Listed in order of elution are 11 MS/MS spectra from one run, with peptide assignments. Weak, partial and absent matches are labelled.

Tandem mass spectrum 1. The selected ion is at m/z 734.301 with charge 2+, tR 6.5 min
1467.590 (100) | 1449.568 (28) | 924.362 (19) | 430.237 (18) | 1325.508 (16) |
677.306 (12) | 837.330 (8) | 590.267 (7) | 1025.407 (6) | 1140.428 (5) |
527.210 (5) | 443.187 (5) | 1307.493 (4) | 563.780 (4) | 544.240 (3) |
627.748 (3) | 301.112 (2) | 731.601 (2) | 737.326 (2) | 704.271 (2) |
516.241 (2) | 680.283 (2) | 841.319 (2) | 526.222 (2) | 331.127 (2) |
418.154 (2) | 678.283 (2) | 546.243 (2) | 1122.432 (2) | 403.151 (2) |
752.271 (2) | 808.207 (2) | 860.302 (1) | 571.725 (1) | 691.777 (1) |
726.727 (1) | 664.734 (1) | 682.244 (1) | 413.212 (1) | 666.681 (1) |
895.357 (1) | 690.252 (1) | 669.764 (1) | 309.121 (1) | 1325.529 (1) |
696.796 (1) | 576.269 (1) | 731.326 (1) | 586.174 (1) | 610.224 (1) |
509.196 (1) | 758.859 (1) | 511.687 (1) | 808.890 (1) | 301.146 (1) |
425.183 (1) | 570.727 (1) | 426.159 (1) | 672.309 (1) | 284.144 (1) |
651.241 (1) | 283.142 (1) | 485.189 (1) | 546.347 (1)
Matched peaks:
430.24	y4
590.27	y5
677.31	y6
837.33	y7
924.36	y8
1025.41	y9
1140.43	y10
570.73	y10++
627.75	y11++
1325.53	y12
443.19	b5
544.24	b6
413.21	y4-NH3
1122.43	y10-H2O
1307.49	y12-H2O
425.18	b5-H2O
426.16	b5-NH3
526.22	b6-H2O
527.21	b6-NH3
516.24	a6
1467.59	p
301.11	int AND
418.15	int NDTS
Best match: AAANDTSC[Carbamidomethyl]SC[Carbamidomethyl]PSAR [high, 99%]
Modifications: carbamidomethylation on C8 and carbamidomethylation on C10 | Formula: C54H90N20O24S2

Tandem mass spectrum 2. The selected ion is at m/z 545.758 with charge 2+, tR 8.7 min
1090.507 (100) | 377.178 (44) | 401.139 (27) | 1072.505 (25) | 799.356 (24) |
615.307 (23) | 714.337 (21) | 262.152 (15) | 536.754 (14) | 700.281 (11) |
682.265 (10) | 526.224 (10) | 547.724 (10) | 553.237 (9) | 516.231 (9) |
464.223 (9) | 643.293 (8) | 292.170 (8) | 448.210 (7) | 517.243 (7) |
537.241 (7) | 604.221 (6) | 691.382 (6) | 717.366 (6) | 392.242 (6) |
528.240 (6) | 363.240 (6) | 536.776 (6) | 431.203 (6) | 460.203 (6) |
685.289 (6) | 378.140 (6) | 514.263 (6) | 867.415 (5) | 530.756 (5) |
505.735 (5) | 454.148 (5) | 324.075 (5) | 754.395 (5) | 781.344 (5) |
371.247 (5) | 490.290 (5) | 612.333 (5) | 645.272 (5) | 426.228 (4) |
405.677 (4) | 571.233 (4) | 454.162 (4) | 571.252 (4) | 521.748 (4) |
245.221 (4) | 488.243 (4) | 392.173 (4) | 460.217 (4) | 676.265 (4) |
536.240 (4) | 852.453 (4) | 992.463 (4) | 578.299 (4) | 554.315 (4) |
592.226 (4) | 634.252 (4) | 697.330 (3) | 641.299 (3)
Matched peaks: none made
Best match: unidentified

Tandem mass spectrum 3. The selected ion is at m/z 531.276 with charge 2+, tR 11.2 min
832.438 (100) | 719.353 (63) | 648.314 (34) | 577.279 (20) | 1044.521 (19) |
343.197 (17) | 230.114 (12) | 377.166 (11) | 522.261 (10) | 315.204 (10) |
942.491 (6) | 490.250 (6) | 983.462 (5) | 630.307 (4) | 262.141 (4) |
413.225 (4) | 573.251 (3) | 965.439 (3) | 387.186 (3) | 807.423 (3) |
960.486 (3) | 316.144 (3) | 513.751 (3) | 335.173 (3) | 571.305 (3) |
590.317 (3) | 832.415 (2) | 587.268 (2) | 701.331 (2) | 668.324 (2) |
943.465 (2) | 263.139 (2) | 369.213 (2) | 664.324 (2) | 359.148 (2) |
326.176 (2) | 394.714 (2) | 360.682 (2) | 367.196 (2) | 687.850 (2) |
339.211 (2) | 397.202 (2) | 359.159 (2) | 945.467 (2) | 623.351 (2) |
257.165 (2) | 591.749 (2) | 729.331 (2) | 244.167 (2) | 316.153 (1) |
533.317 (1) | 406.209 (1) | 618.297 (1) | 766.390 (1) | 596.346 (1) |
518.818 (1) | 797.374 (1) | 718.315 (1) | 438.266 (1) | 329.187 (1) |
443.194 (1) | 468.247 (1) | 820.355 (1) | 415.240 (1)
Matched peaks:
262.14	y2
377.17	y3
490.25	y4
577.28	y5
648.31	y6
719.35	y7
832.44	y8
960.49	y9
230.11	b2
343.20	b3
359.16	y3-H2O
630.31	y6-H2O
316.15	y6-NH3++
942.49	y9-H2O
943.47	y9-NH3
326.18	b3-NH3
397.20	b4-NH3
468.25	b5-NH3
315.20	a3
387.19	int ASID
Best match: TQLAASIDDK [high, 99%]
Modifications: none | Formula: C44H76N12O18

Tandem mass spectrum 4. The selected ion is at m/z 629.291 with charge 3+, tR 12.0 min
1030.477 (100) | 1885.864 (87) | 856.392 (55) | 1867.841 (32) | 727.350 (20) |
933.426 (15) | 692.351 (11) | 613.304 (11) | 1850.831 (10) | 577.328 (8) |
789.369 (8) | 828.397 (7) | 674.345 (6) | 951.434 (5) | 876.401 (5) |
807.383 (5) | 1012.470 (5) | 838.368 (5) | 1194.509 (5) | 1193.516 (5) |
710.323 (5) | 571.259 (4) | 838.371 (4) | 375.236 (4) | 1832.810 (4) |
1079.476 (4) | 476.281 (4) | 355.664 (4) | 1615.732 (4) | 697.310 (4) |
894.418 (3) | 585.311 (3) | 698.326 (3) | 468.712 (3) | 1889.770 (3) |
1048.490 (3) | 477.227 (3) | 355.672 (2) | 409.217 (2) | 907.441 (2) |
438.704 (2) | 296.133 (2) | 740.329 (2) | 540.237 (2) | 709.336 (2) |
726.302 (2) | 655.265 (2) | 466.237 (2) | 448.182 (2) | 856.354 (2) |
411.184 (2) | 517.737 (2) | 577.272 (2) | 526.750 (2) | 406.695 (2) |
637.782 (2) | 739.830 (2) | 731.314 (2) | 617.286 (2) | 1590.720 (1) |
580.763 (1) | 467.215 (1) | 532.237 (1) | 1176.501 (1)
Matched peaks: none made
Best match: unassigned

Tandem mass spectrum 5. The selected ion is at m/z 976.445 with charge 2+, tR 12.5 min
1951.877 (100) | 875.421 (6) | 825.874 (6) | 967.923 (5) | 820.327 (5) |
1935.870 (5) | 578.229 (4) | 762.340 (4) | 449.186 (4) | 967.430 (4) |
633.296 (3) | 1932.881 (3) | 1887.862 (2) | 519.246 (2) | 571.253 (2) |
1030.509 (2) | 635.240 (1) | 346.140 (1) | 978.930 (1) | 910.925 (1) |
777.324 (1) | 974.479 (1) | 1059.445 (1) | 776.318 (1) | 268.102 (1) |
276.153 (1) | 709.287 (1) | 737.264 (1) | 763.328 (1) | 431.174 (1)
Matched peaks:
519.25	y5
633.30	y6
762.34	y7
875.42	y8
974.48	y9
825.87	y16++
910.93	y18++
449.19	b4
578.23	b5
635.24	b6
820.33	b8
431.17	b4-H2O
571.25	b6-CH4SO
1059.45	b11-H2O
967.43	p-H2O++
967.92	p-NH3++
1951.88	p
Best match: MAVM[Oxidation]EGGQGTVLENSEGAR [fairly high, 95%]; alternatively M[Oxidation]AVMEGGQGTVLENSEGAR [very low, 5%]
Localization is not certain.
Modifications: oxidation on M4 | Formula: C77H130N24O31S2

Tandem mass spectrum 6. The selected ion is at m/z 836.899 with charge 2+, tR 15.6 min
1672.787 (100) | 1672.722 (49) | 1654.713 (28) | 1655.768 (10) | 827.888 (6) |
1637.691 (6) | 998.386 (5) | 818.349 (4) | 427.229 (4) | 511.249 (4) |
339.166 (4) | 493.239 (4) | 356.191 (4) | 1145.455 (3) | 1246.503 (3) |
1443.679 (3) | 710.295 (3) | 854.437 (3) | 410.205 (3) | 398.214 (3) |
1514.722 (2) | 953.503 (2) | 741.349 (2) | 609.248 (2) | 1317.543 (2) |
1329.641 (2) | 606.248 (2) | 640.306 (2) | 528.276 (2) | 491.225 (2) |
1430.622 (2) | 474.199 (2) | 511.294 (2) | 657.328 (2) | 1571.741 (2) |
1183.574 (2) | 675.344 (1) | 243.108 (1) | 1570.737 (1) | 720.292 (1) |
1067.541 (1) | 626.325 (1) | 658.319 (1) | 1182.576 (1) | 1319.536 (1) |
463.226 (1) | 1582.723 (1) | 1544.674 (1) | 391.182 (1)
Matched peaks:
398.21	y3
511.29	y4
626.33	y5
741.35	y6
854.44	y7
953.50	y8
1067.54	y9
1182.58	y10
1329.64	y11
1443.68	y12
1514.72	y13
1571.74	y14
491.23	b5
606.25	b6
720.29	b7
474.20	b5-NH3
1145.46	b11-NH3
463.23	a5
827.89	p-H2O++
1672.79	p
1183.57	y10 isotope
Best match: TGANFN[Deamidated]NVLDDIHNK [fairly high, 90%]
Modifications: deamidation on N6 | Formula: C71H109N21O26

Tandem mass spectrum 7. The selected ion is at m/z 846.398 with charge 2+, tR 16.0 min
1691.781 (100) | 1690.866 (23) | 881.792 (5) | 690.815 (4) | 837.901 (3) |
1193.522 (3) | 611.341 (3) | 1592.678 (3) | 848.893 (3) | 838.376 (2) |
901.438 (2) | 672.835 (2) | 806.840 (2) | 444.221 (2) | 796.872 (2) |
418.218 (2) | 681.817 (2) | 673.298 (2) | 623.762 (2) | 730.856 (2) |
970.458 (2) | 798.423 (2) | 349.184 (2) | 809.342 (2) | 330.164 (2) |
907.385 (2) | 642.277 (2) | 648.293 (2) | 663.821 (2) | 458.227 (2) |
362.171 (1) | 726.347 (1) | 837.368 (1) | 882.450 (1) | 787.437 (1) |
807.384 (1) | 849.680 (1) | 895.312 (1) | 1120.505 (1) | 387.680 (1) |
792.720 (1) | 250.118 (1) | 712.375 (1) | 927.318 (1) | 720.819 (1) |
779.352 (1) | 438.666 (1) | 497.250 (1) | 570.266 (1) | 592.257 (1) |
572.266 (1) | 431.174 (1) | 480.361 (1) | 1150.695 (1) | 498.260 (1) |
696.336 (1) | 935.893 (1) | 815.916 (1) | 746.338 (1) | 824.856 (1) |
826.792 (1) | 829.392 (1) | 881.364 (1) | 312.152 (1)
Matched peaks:
498.26	y4
611.34	y5
1120.51	y9
681.82	y11++
746.34	y12++
796.87	y13++
330.16	b3
458.23	b4
572.27	b5
648.29	b11++
673.30	y11-NH3++
312.15	b3-H2O
837.90	p-NH3++
1691.78	p
Best match: VTEQNDQHEITSYK [fairly high, 85%]
Modifications: none | Formula: C71H110N20O28

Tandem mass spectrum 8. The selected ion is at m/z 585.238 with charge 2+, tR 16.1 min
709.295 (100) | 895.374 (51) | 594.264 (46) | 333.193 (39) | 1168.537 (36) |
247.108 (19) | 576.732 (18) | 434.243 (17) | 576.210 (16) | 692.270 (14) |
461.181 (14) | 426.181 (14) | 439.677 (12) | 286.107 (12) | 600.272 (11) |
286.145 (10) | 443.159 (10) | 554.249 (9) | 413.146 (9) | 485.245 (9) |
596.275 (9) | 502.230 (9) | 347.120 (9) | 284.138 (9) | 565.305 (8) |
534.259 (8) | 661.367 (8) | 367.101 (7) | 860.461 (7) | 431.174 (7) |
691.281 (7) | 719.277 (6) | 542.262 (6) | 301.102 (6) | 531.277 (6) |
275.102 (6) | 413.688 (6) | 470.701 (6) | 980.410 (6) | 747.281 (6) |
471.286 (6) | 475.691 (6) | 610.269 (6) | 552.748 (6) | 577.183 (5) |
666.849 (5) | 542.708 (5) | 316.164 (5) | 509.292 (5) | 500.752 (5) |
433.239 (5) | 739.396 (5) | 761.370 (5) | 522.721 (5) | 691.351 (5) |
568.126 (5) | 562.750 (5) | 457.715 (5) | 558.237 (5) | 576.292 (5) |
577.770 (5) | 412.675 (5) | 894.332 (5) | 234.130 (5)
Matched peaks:
333.19	y2
434.24	y3
594.26	y4
709.30	y5
895.37	y6
275.10	b2
461.18	b3
576.21	b4
316.16	y2-NH3
691.28	y5-H2O
692.27	y5-NH3
439.68	y6-NH3++
247.11	a2
576.73	p-NH3++
Best match: [Glu->pyro-Glu]-EYWDC[Carbamidomethyl]TWK [medium, 75%]

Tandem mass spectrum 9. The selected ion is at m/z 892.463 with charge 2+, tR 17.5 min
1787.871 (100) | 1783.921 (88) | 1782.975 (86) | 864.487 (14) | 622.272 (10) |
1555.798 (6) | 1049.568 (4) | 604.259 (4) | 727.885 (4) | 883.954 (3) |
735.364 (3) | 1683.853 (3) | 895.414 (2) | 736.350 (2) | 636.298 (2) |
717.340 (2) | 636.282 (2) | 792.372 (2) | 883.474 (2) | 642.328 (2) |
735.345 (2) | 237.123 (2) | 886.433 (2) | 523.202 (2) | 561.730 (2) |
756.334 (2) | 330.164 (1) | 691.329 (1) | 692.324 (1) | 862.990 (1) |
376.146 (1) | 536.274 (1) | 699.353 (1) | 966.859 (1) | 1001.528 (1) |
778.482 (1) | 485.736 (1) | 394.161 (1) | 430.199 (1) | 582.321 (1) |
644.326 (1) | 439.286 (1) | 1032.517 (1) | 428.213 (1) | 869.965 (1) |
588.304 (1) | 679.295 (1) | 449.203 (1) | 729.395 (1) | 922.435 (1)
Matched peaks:
864.49	y8
1049.57	y10
727.89	y13++
1555.80	y14
330.16	b3
622.27	b5
735.36	b6
792.37	b7
604.26	b5-H2O
717.34	b6-H2O
883.95	p-NH3++
1783.92	p
Best match: VETYEIGQPAAEHLVK [fairly high, 90%]
Modifications: none | Formula: C80H126N20O26

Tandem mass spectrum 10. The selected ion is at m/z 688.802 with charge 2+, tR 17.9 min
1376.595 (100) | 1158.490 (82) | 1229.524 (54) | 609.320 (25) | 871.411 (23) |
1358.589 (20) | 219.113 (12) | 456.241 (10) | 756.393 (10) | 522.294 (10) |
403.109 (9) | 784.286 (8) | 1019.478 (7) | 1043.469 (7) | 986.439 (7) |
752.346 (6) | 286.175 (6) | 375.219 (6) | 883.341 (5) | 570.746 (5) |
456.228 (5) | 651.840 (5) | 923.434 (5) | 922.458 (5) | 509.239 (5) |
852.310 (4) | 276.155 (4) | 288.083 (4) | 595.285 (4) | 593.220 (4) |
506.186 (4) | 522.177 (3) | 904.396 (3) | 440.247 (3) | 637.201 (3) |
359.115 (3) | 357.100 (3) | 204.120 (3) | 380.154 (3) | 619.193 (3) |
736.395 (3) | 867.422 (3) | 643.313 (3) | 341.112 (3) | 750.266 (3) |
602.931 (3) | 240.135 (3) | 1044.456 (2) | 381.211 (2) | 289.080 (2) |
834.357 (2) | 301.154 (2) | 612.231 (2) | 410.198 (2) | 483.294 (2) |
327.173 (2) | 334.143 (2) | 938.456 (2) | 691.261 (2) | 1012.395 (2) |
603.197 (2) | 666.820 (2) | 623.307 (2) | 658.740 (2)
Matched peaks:
276.16	y2
375.22	y3
522.29	y4
609.32	y5
756.39	y6
871.41	y7
986.44	y8
1043.47	y9
1158.49	y10
1229.52	y11
219.11	b2
334.14	b3
506.19	b5
570.75	y10-H2O++
603.20	b6-H2O
750.27	b7-H2O
1376.60	p
288.08	int N[Deamidated]GD
403.11	int N[Deamidated]GDD
Best match: FAN[Deamidated]GDDFSFVEK [high, 99%]
Modifications: deamidation on N3 | Formula: C63H85N13O22

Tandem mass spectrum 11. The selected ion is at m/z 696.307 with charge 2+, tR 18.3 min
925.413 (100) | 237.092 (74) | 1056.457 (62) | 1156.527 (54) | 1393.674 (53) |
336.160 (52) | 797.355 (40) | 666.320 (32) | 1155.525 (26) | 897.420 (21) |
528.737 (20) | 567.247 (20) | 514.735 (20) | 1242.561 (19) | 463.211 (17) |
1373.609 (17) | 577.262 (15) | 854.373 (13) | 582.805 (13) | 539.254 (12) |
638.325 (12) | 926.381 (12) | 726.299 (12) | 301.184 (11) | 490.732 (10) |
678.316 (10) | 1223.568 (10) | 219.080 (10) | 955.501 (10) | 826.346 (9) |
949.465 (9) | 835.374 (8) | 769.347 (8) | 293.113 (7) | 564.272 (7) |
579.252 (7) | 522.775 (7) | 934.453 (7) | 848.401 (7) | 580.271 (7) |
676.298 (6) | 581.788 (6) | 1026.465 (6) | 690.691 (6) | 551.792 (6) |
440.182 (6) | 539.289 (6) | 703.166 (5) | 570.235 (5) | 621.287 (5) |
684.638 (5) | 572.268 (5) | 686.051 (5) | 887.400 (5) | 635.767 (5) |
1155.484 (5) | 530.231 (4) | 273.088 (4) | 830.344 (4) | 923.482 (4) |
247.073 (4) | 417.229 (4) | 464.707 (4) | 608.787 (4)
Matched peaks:
237.09	y2
336.16	y3
726.30	y7
567.25	b6
666.32	b7
797.36	b8
854.37	b9
925.41	b10
463.21	b10++
1056.46	b11
528.74	b11++
1155.53	b12
1242.56	b13
219.08	y2-H2O
530.23	y10-H2O++
539.25	a6
638.33	a7
897.42	a10
Best match: AGVSDHVMGAMVSM [high, 99%]
Modifications: none | Formula: C56H94N16O19S3

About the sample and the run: The specimen is from Akkermansia muciniphila ATCC BAA-835. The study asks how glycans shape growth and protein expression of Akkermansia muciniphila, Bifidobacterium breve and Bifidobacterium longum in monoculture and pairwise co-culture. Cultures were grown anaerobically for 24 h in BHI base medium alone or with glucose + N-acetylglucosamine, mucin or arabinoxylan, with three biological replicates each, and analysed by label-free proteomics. Conditions of this sample: strain: ATCC BAA-835; treatment: monoculture; medium: BHI base medium; material: cell pellet; time: 24 h. Peptides were generated by digestion with trypsin. For these measurements the instrument was timsTOF Pro.